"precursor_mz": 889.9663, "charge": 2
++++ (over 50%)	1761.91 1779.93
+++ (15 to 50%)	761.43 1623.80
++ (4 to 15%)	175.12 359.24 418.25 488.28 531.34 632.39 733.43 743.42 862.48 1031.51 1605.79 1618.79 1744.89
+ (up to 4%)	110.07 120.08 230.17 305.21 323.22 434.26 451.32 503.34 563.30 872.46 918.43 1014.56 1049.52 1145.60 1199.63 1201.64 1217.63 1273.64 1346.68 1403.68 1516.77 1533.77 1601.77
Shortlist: {"[TMTpro]-EEW[Oxidation]NGLLEELAR": 0.40, "something else": 0.60}
Precursor neutral mass: 1777.918 Da
Peak labels: 175.12: y1, 305.21: cleaved tag, 359.24: y3, 434.26: b1, 488.28: y4, 563.30: b2, 918.43: b5-H2O, 1014.56: y9, 1031.51: b6-H2O, 1049.52: b6, 1273.64: b8-H2O, 1533.77: b10

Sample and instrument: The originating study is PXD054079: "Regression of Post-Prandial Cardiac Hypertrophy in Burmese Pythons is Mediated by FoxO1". Sample organism: Python bivittatus. Recorded for this sample: material: heart ventricle tissue; mixed: pooled feeding timepoints (TMT multiplex). The protein sample was treated with trypsin for digestion. For these measurements the instrument was Q Exactive HF-X. Peaks come from MaxQuant's processed lists, in which most multiply charged fragments are given as 1+.